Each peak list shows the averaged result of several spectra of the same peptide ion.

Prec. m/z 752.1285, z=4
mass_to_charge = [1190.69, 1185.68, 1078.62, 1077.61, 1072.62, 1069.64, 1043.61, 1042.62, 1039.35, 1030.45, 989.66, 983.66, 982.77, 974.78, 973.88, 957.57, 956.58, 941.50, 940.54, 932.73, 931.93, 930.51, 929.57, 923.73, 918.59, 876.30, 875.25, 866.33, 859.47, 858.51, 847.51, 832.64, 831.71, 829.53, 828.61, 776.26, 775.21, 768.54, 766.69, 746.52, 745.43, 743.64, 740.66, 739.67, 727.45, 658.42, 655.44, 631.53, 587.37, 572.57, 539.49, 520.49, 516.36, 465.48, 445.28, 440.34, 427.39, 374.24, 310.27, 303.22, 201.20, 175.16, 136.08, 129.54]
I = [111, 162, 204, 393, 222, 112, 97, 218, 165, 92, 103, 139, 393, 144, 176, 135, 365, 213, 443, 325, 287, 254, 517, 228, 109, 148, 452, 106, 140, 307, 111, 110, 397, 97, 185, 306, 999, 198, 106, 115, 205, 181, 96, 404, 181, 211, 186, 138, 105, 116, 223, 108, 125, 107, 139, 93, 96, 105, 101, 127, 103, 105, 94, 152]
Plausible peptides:
* KDADEVSLALTNSIASEALHGDISQHQR (high, 99%)
Mods: none
Matched intensity: 62%
Species: Zea mays
Residues the ladder does not order: K1-V6, S16-E17, G21-D22, S24-Q25
Marked peaks:
y1 175.16
y2 303.22
y3 440.34
b9^2 465.48
y9^2 539.49
b11^2 572.57
y11^2 631.53
y5 655.44
b6 658.42
b7-H2O 727.45
y13^2 739.67
b7 745.43
b7 M+1 746.52
y6 768.54
y14^2 775.21
y15^2 831.71
b8 858.51
b8 M+1 859.47
y16^2 875.25
b9 929.57
b9 M+1 930.51
y17^2 931.93
y8 940.54
y8 M+1 941.50
y18^2 982.77
y19^2 1039.35
b10 1042.62
b10 M+1 1043.61
y9 1077.61
y9 M+1 1078.62
y10 1190.69

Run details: The sample was prepared from Zea mays. The experiment used HCD for fragmentation. Fragment m/z values are accurate only to about 0.5.